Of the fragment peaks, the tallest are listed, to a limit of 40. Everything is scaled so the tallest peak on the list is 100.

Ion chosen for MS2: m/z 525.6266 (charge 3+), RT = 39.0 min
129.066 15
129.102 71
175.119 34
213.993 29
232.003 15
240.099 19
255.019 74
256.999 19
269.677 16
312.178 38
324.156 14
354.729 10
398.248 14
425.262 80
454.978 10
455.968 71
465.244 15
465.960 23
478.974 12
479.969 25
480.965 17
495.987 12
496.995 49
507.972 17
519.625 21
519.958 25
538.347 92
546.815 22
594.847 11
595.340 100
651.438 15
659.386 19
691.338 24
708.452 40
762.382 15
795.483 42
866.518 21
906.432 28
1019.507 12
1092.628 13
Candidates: {"EQKPPQ[Deamidated]ASGLLLHR": "99%"}
Mods: deamidation on Q6
Formula: C69H115N21O21
Theoretical neutral mass: 1573.8576 Da
Precursor mass error: +0.2 ppm
Matched intensity: 61%
Bond coverage: 11 of 13
From protein: NUAK family SNF1-like kinase 2 (NUAK2, Q9H093)
Residues: 485-498
Neutral mass: 1573.858 Da
Residues the ladder does not order: E1-Q2, P5-Q6
Labelled peaks: 175.119 = y1, 240.099 = b2-H2O, 269.677 = y4++, 312.178 = y2, 324.156 = int(PPQ[Deamidated]), 354.729 = y6++, 398.248 = y7++, 425.262 = y3, 465.244 = b4-H2O, 519.625 = parent-H2O+++, 519.958 = parent-NH3+++, 538.347 = y4, 546.815 = y10++, 595.340 = y11++, 651.438 = y5, 659.386 = y12++, 691.338 = b6-H2O, 708.452 = y6, 762.382 = b7-H2O, 795.483 = y7, 866.518 = y8, 906.432 = b9-H2O, 1019.507 = b10-H2O, 1092.628 = y10

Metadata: The material is from Homo sapiens. Cleavage enzyme: trypsin. The method of fragmentation was HCD.